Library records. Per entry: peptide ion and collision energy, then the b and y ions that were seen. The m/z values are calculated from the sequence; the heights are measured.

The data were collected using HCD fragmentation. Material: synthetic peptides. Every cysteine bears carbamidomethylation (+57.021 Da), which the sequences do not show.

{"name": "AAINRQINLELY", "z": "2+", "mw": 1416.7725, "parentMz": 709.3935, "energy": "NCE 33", "mass_to_charge": [143.081, 182.081, 256.166, 295.165, 384.230, 424.208, 441.251, 497.793, 526.310, 562.315, 654.368, 767.452, 881.495, 994.579, 1048.579, 1123.622, 1162.621, 1236.706], "i": [4.0, 33.0, 3.0, 46.0, 3.0, 2.0, 27.0, 28.0, 7.0, 5.0, 13.0, 29.0, 53.0, 30.0, 2.0, 100.0, 4.0, 5.0], "assignment": ["b(2)", "y(1)", "b(3)", "y(2)", "b(7)++", "y(3)", "b(8)++", "b(9)++", "b(5)", "b(10)++", "b(6)", "b(7)", "b(8)", "b(9)", "y(8)", "b(10)", "y(9)", "b(11)"]}

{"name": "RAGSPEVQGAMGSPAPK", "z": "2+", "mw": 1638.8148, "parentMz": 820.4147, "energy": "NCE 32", "mass_to_charge": [147.113, 244.166, 315.203, 372.199, 412.255, 441.725, 477.244, 499.287, 556.309, 571.275, 598.294, 614.791, 687.349, 697.363, 825.421, 882.443, 953.480, 1042.535, 1084.520, 1141.542, 1228.574, 1268.630, 1325.627, 1396.664], "i": [12.0, 100.0, 4.0, 7.0, 28.0, 12.0, 11.0, 5.0, 9.0, 5.0, 8.0, 4.0, 4.0, 9.0, 9.0, 5.0, 14.0, 4.0, 10.0, 9.0, 36.0, 4.0, 3.0, 58.0], "assignment": ["y(1)", "y(2)", "y(3)", "b(4)", "y(4)", "b(9)++", "b(10)++", "y(5)", "y(6)", "b(12)++", "b(6)", "b(13)++", "y(7)", "b(7)", "b(8)", "b(9)", "b(10)", "y(11)", "b(11)", "b(12)", "b(13)", "y(13)", "b(14)", "b(15)"]}

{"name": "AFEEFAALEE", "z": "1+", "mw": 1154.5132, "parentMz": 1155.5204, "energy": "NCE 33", "mass_to_charge": [148.060, 219.113, 348.155, 390.187, 477.198, 624.266, 695.304, 766.341], "i": [4.0, 100.0, 95.0, 8.0, 78.0, 23.0, 39.0, 19.0], "assignment": ["y(1)", "b(2)", "b(3)", "y(3)", "b(4)", "b(5)", "b(6)", "b(7)"]}

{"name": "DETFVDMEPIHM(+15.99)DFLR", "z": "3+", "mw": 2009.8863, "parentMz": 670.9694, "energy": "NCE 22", "mass_to_charge": [245.077, 346.124, 435.271, 493.193, 522.768, 587.290, 592.261, 652.810, 697.334, 710.323, 759.858, 833.392, 834.393, 883.916, 1044.530], "i": [34.0, 26.0, 1.0, 8.0, 14.0, 5.0, 9.0, 20.0, 1.0, 86.0, 100.0, 66.0, 16.0, 73.0, 5.0], "assignment": ["b(2)", "b(3)", "y(3)", "b(4)", "y(8)++", "y(9)++", "b(5)", "y(10)++", "y(5)", "y(11)++", "y(12)++", "y(13)++", "y(6)", "y(14)++", "y(8)"]}

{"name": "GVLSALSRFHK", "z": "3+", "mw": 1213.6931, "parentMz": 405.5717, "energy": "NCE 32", "mass_to_charge": [147.113, 157.097, 270.181, 284.172, 337.690, 394.232, 429.751, 431.240, 466.272, 473.267, 529.809, 587.341, 628.366, 674.373, 787.457, 858.494, 931.536, 945.526], "i": [32.0, 52.0, 4.0, 10.0, 3.0, 17.0, 32.0, 4.0, 4.0, 100.0, 75.0, 6.0, 9.0, 51.0, 44.0, 43.0, 9.0, 51.0], "assignment": ["y(1)", "b(2)", "b(3)", "y(2)", "y(5)++", "y(6)++", "y(7)++", "y(3)", "b(9)++", "y(8)++", "y(9)++", "y(4)", "b(7)", "y(5)", "y(6)", "y(7)", "b(9)", "y(8)"]}

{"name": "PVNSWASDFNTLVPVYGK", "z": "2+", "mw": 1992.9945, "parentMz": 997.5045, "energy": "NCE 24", "mass_to_charge": [197.128, 204.134, 311.171, 367.198, 398.203, 466.266, 563.319, 584.283, 655.320, 662.387, 742.352, 775.471, 857.379, 876.519, 899.444, 990.562, 1004.447, 1118.490, 1137.630, 1219.538, 1252.657, 1332.622, 1339.689, 1410.726, 1431.690, 1596.806], "i": [3.0, 6.0, 6.0, 12.0, 5.0, 1.0, 100.0, 6.0, 8.0, 10.0, 3.0, 2.0, 5.0, 2.0, 1.0, 3.0, 2.0, 1.0, 3.0, 2.0, 2.0, 3.0, 7.0, 8.0, 18.0, 1.0], "assignment": ["b(2)", "y(2)", "b(3)", "y(3)", "b(4)", "y(4)", "y(5)", "b(5)", "b(6)", "y(6)", "b(7)", "y(7)", "b(8)", "y(8)", "y(16)++", "y(9)", "b(9)", "b(10)", "y(10)", "b(11)", "y(11)", "b(12)", "y(12)", "y(13)", "b(13)", "y(14)"]}

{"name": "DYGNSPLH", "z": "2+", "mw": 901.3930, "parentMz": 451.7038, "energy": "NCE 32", "mass_to_charge": [156.077, 269.161, 279.098, 366.214, 453.246, 567.289, 624.310], "i": [100.0, 12.0, 18.0, 53.0, 22.0, 11.0, 68.0], "assignment": ["y(1)", "y(2)", "b(2)", "y(3)", "y(4)", "y(5)", "y(6)"]}

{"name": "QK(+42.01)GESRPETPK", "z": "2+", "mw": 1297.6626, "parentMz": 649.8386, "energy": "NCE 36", "mass_to_charge": [147.113, 244.166, 299.171, 345.213, 356.193, 571.309, 576.786, 585.809, 728.369, 814.442, 943.484, 954.464, 1000.506, 1055.512, 1170.611], "i": [18.0, 98.0, 16.0, 18.0, 2.0, 14.0, 23.0, 15.0, 4.0, 27.0, 8.0, 15.0, 100.0, 13.0, 13.0], "assignment": ["y(1)", "y(2)", "b(2)", "y(3)", "b(3)", "y(5)", "b(10)++", "y(10)++", "b(6)", "y(7)", "y(8)", "b(8)", "y(9)", "b(9)", "y(10)"]}

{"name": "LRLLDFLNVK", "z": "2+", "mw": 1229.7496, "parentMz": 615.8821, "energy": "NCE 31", "mass_to_charge": [147.113, 246.181, 270.192, 360.224, 379.732, 383.277, 436.274, 473.308, 493.295, 496.361, 542.829, 559.340, 611.388, 620.377, 735.404, 758.456, 848.488, 871.540, 961.572, 985.583, 1084.651], "i": [41.0, 30.0, 5.0, 20.0, 5.0, 2.0, 6.0, 5.0, 11.0, 7.0, 7.0, 2.0, 62.0, 33.0, 5.0, 46.0, 3.0, 59.0, 11.0, 100.0, 28.0], "assignment": ["y(1)", "y(2)", "b(2)", "y(3)", "b(6)++", "b(3)", "b(7)++", "y(4)", "b(8)++", "b(4)", "b(9)++", "y(9)++", "b(5)", "y(5)", "y(6)", "b(6)", "y(7)", "b(7)", "y(8)", "b(8)", "b(9)"]}

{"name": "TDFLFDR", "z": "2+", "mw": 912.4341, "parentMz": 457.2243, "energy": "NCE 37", "mass_to_charge": [175.119, 217.082, 290.146, 364.150, 437.214, 550.298, 697.367, 812.394], "i": [100.0, 60.0, 13.0, 6.0, 84.0, 77.0, 86.0, 21.0], "assignment": ["y(1)", "b(2)", "y(2)", "b(3)", "y(3)", "y(4)", "y(5)", "y(6)"]}

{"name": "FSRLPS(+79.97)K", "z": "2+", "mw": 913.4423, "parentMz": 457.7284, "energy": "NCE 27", "mass_to_charge": [147.113, 235.108, 252.650, 301.176, 391.209, 504.293, 601.346], "i": [37.0, 13.0, 5.0, 15.0, 42.0, 100.0, 4.0], "assignment": ["y(1)", "b(2)", "b(4)++", "b(5)++", "b(3)", "b(4)", "b(5)"]}